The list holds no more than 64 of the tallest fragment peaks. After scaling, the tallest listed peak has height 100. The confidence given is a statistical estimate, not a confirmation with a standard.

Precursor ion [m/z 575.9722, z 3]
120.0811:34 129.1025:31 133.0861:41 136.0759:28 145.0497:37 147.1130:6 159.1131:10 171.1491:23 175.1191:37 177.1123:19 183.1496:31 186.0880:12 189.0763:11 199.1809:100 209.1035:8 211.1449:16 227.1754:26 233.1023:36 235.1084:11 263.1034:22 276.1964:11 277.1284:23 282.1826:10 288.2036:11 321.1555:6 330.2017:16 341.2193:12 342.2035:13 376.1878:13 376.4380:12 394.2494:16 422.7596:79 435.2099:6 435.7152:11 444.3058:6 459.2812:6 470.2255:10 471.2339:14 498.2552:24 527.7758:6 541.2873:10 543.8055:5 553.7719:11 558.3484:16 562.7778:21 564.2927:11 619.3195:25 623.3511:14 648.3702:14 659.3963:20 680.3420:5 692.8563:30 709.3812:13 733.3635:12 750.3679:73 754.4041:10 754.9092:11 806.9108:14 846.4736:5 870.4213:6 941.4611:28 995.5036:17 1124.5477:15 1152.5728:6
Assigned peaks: y1 +R 175.1191 | y3 +LR 444.3058 | y4 +N 558.3484 | y5 +T 659.3963 | y5++ 330.2017 | y6++ +K 394.2494 | y7++ +G 422.7596 | y8 +C(triox) 995.5036 | y8++ 498.2552 | y9 +E 1124.5477 | y9++ 562.7778 | y10++ +L 619.3195 | y11++ +F 692.8563 | y12++ +D 750.3679 | y13++ +I 806.9108 | b2 +LI 227.1754 | b3 +D 342.2035 | y9-H2O++ 553.7719 | a2 199.1809 | internal-DF-CO 235.1084 | internal-DF 263.1034 | internal-IDF 376.1878 | imm. F 120.0811
Assignment: LIDFLEC(triox)GKTNLRR
Estimated confidence: 90%
PTMs: trioxidation on C7
Chemical formula: C73H124N22O24S
Calculated mass: 1724.8880 Da
Matched intensity: 52%
Bonds covered: 12 of 13
Protein: Probable ATP-dependent RNA helicase DDX5 (DDX5, P17844)
Protein positions: 228-241
Protein's organism: Homo sapiens
Neutral mass: 1724.895 Da

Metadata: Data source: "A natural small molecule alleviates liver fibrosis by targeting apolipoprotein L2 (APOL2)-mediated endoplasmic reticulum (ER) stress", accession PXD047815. Sampled organism(s): Homo sapiens. Sample conditions: strain: LX-2; material: cell lysate; treatment: TGF-β1. Digestion of the proteins employed trypsin. The mass spectrometer used was Q Exactive, with HCD as the fragmentation method.